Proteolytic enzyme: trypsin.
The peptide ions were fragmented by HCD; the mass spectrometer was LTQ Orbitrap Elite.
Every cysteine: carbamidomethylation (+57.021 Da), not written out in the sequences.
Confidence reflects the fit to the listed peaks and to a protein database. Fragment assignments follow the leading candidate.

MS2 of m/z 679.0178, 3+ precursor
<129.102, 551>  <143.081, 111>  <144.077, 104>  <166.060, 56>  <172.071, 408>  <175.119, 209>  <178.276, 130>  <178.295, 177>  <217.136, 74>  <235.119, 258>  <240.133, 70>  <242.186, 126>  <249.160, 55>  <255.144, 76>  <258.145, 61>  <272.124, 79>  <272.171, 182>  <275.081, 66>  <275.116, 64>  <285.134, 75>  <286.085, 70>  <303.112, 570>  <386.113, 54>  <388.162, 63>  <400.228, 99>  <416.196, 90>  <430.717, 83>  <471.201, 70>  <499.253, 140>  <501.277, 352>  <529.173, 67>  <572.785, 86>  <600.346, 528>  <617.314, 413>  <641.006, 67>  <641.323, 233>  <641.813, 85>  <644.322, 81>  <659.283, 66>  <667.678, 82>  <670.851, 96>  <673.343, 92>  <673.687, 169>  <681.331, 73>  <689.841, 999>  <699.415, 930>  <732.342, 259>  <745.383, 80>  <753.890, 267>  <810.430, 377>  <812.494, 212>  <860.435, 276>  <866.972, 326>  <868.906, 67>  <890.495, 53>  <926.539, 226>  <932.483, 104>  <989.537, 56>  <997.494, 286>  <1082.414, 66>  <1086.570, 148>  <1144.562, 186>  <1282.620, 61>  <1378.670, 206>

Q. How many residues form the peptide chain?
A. Number of residues: 16.

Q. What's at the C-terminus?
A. The residue is arginine (R).

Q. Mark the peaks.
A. 175.119 -> y1 +R, 617.314 -> y4 +WQQ, 732.342 -> y5 +D, 860.435 -> y6 +K, 430.717 -> y6++, 997.494 -> y7 +H, 499.253 -> y7++, 1144.562 -> y8 +F, 572.785 -> y8++, 1378.670 -> y10 +PH, 689.841 -> y10++, 753.890 -> y11++ +K, 810.430 -> y12++ +L, 866.972 -> y13++ +I, 641.006 -> y15+++ +GM, 172.071 -> b2 +NG, 303.112 -> b3 +M, 416.196 -> b4 +I, 681.331 -> y10-NH3++, 286.085 -> b3-NH3, 144.077 -> a2, 275.116 -> a3, 673.343 -> precursor-NH3+++, 235.119 -> internal-PH, 242.186 -> internal-LK, 285.134 -> internal-HF

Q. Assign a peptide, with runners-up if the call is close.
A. NGMILKPHFHKDWQQR
Estimated confidence: 0.99
Other candidates: none